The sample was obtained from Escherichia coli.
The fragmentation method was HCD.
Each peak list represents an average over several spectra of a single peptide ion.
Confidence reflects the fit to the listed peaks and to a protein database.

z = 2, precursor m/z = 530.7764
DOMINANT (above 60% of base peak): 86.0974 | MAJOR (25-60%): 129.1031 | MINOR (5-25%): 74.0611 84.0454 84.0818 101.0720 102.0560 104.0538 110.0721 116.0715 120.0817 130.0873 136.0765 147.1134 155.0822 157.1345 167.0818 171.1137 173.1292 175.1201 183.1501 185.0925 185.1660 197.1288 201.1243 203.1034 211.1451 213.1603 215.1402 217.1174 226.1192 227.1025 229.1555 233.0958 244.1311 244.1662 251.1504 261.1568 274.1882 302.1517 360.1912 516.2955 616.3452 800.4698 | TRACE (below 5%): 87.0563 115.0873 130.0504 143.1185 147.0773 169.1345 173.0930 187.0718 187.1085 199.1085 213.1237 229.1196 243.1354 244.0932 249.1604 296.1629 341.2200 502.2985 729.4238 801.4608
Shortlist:
- EMAINEVVR (99%)
Modifications: none; Elemental formula: C44H77N13O15S; Bond coverage: 6 of 8; Protein: Phage T7 exclusion protein (pifA, P96329); Species: Escherichia coli; Stretches of unproven order: E1-M2, E6-V7
Annotated peaks: 84.05 immonium E-H2O; 86.10 immonium L/I; 87.06 immonium N; 102.06 a1+; 104.05 immonium M; 175.12 y1+; 233.10 a2+; 243.14 y4-NH3++; 274.19 y2+; 502.30 y4+; 616.35 y5+; 729.42 y6+; 800.47 y7+; 801.46 y7+ 13C